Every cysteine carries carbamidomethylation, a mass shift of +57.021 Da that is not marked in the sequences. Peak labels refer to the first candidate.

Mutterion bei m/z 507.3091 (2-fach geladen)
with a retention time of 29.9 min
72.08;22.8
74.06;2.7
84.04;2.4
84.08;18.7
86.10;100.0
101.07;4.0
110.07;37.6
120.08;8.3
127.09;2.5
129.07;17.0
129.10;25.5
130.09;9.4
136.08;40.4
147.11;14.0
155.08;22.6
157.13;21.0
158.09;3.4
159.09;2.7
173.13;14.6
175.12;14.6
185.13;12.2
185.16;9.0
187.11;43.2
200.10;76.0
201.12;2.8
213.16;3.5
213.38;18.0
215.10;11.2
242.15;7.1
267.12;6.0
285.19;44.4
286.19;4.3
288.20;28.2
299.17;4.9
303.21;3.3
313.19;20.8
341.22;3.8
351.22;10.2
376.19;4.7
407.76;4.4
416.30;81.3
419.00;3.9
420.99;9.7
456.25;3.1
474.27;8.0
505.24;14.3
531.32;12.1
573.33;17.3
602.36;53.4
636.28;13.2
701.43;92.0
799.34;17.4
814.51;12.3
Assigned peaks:
L/I immonium: 86.10
y6: 701.43
y3: 416.30
b3: 200.10
y5: 602.36
a4: 285.19
y1-H2O: 129.10
V immonium: 72.08
internal AI-CO: 157.13
b4: 313.19
K-NH3 immonium: 84.08
b2: 129.07
y1: 147.11
y7: 814.51
internal AI: 185.13
y4: 531.32
y6²⁺: 351.22
y1-NH3: 130.09
internal IV-CO: 185.16
internal GAI: 242.15
y7²⁺: 407.76
y2-NH3: 286.19
a2: 101.07
internal GAIV: 341.22
internal IV: 213.16
y2: 303.21
internal ADIR: 456.25
Ranked matches:
  AGAIVADIRK (confidence 99%)
PTMs: none | Bonds covered: 8 of 9 | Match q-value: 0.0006 | Protein: Elongation factor EFG domain-containing protein (DPMN_107684, A0A9D4QL98) | Measured neutral mass: 1012.604 Da | Stretches of unproven order: A1-G2

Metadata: Species: Dreissena polymorpha. The protease here was trypsin. Data were collected on Q Exactive HF.